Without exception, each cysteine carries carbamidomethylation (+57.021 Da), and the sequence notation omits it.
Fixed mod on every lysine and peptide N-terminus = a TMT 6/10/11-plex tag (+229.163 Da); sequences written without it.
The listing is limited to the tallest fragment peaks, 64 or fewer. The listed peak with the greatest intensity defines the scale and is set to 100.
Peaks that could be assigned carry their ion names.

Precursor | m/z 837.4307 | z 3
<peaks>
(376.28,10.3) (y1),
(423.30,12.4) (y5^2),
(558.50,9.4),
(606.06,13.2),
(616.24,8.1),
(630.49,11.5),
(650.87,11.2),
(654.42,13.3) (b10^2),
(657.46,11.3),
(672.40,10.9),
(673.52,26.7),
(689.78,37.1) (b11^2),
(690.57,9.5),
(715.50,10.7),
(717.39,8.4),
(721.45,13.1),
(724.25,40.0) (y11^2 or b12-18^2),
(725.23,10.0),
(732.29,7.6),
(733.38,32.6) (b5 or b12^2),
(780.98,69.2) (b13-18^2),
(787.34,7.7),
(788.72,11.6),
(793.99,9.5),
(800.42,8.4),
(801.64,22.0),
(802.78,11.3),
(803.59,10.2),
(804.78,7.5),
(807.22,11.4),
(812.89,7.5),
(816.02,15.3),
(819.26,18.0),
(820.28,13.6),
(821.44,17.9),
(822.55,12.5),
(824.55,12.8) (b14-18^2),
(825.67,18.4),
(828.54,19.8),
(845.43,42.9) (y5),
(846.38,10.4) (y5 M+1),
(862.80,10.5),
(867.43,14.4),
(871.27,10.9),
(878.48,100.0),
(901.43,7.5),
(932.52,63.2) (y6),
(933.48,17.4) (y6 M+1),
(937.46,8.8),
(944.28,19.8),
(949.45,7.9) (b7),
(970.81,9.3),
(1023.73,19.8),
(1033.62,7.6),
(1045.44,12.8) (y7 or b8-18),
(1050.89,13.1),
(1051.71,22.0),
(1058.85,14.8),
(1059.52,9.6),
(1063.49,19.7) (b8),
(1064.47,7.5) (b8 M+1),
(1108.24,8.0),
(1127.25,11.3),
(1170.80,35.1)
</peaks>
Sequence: EGFGLSENPFASLSPDEQK
Confidence in the match: highly likely, 90%
Lower-ranked matches: none
Bonds covered: 7 of 18 | Protein's organism: Homo sapiens | Measured neutral mass: 2509.270 Da

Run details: Sample: Homo sapiens. Conditions of this sample: fraction: 5. Enzyme: trypsin. Recorded with CID fragmentation (instrument: Orbitrap Fusion Lumos). MS2 resolution: low (0.5 m/z tolerance).